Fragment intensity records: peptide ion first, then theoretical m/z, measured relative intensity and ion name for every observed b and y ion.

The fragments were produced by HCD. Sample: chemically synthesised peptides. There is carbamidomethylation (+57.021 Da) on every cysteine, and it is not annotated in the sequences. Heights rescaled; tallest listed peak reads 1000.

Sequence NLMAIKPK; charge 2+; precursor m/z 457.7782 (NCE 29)
    147.11 : 20 (y1)
    228.13 : 380 (b2)
    244.17 : 250 (y2)
    344.21 : 60 (y6 2+)
    359.17 : 140 (b3)
    372.26 : 130 (y3)
    400.76 : 30 (y7 2+)
    430.21 : 30 (b4)
    485.34 : 140 (y4)
    556.38 : 500 (y5)
    687.42 : 1000 (y6)
    800.51 : 30 (y7)

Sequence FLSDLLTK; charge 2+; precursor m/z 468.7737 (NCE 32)
    147.11 : 90 (y1)
    248.16 : 220 (y2)
    261.16 : 150 (b2)
    361.24 : 100 (y3)
    474.33 : 130 (y4)
    589.36 : 60 (y5)
    676.39 : 1000 (y6)
    789.47 : 230 (y7)

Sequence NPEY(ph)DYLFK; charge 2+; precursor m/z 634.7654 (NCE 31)
    147.11 : 280 (y1)
    212.10 : 60 (b2)
    294.18 : 380 (y2)
    341.15 : 40 (b3)
    407.27 : 120 (y3)
    570.33 : 110 (y4)
    577.74 : 1000 (y8 2+)
    685.36 : 70 (y5)
    699.20 : 10 (b5)
    862.27 : 30 (b6)
    928.39 : 280 (y6)
    975.35 : 10 (b7)
    1057.43 : 150 (y7)
    1154.48 : 30 (y8)

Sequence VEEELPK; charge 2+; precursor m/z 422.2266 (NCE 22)
    147.11 : 20 (y1)
    229.12 : 490 (b2)
    244.17 : 240 (y2)
    357.25 : 50 (y3)
    358.16 : 30 (b3)
    372.69 : 10 (y6 2+)
    486.29 : 80 (y4)
    487.20 : 30 (b4)
    600.29 : 20 (b5)
    615.33 : 1000 (y5)
    744.38 : 730 (y6)

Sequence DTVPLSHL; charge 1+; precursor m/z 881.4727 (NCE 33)
    217.08 : 60 (b2)
    269.16 : 610 (y2)
    316.15 : 50 (b3)
    356.19 : 480 (y3)
    413.20 : 80 (b4)
    469.28 : 50 (y4)
    526.29 : 10 (b5)
    566.33 : 1000 (y5)
    613.32 : 20 (b6)
    665.40 : 40 (y6)
    750.38 : 60 (b7)
    766.45 : 10 (y7)